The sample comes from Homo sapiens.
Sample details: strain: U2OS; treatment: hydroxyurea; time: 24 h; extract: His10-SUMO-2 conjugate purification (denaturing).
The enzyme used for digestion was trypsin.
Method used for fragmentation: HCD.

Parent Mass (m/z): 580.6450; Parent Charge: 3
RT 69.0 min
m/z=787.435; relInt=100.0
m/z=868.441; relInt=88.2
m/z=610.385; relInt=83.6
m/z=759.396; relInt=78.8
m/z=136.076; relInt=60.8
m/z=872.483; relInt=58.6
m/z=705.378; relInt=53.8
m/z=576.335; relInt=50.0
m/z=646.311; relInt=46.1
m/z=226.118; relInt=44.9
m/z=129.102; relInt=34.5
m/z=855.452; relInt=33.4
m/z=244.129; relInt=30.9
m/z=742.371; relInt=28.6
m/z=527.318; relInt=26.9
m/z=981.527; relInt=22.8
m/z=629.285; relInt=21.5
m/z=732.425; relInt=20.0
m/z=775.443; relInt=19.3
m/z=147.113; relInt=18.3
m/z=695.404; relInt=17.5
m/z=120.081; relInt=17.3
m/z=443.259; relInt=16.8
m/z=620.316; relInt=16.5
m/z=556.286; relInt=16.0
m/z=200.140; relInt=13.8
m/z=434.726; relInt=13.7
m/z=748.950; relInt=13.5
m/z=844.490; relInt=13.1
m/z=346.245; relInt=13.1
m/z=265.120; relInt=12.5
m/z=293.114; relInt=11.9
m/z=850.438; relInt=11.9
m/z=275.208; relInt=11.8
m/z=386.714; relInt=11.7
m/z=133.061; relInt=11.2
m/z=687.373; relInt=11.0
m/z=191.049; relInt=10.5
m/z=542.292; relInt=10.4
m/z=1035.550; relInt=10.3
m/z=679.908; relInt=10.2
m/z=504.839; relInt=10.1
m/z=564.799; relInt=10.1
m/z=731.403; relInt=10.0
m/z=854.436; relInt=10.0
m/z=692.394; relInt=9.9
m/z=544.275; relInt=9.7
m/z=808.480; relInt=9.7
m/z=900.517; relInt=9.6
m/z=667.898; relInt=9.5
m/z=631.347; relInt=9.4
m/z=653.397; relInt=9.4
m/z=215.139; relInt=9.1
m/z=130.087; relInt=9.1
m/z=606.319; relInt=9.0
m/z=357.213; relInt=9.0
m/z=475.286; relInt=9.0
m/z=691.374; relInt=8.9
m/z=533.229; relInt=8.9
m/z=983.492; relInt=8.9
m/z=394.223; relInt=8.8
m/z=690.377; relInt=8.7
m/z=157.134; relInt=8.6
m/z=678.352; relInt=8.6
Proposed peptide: [+43.0058]-M[+15.9949]WRLLIYETEAKK
Assignment confidence: 99%
Molecular formula: C79H126N20O22S
Monoisotopic mass: 1738.9076 Da
Error: +3.2 ppm
Intensity explained: 58%
Bond coverage: 11 of 12
Order not shown by the fragments: W2-R3
Peak annotations: y1-H2O 129.102, y1-NH3 130.087, Imm-Y 136.076, y1 147.113, b1 191.049, internal AK 200.140, internal YE-CO 265.120, y2 275.208, internal YE 293.114, y3 346.245, y7++ 434.726, y4 475.286, b3 533.229, y5 576.335, b4-NH3 629.285, b4 646.311, y6-H2O 687.373, b5-CH4SO 695.404, y6 705.378, a5 731.403, b5-NH3 742.371, b5 759.396, y12++ 775.443, b6-CH4SO 808.480, a6 844.490, y7-H2O 850.438, b6-NH3 855.452, y7 868.441, b6 872.483, y8 981.527, b7 1035.550